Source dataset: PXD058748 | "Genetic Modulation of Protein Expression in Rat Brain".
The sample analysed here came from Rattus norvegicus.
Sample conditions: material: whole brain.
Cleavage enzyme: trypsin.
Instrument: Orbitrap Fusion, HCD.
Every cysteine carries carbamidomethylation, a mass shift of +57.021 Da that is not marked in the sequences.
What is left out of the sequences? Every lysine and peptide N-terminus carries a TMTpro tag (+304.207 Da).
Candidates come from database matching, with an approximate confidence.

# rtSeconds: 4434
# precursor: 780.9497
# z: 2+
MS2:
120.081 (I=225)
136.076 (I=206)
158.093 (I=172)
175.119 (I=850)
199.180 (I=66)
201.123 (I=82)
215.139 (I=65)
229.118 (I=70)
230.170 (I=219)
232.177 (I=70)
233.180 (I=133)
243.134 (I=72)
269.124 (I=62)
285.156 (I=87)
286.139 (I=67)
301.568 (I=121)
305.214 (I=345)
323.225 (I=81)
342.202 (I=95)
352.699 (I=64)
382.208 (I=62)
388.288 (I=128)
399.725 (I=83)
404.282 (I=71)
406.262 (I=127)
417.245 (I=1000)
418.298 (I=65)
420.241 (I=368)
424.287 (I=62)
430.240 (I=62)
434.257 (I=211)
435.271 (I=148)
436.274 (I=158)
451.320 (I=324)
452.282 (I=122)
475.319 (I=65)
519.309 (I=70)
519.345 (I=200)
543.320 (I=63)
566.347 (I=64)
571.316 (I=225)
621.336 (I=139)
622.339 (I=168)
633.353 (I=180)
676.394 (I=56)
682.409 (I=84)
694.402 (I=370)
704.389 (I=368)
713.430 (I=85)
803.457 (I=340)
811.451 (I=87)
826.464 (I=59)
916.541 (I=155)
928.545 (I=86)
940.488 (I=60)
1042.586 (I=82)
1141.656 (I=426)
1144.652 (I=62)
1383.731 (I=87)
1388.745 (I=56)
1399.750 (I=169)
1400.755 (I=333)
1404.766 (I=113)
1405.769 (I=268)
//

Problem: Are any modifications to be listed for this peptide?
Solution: None.

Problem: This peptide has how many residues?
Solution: The peptide is 11 residues long.

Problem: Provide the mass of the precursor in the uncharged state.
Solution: Using (m/z − 1.00728) × 2, the mass is 1559.885 Da.

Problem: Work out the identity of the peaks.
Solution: [(175.12, "y1 +R"), (417.25, "y3 +LE"), (928.55, "y8"), (1042.59, "y9 +N"), (1141.66, "y10 +V"), (420.24, "b1 +D"), (519.31, "b2 +V"), (633.35, "b3 +N"), (704.39, "b4 +A"), (803.46, "b5 +V"), (916.54, "b6 +L"), (1144.65, "b8 +ID"), (158.09, "y1-NH3"), (676.39, "a4"), (285.16, "internal VNA"), (342.20, "internal LID"), (305.21, "cleaved tag")]

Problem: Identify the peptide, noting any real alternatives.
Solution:
* DVNAVLIDLER 99%

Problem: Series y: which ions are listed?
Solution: y1, y3, y8, y9 and y10.

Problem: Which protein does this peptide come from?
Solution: Double-stranded RNA-specific adenosine deaminase (Adar, P55266), residues 279 to 289.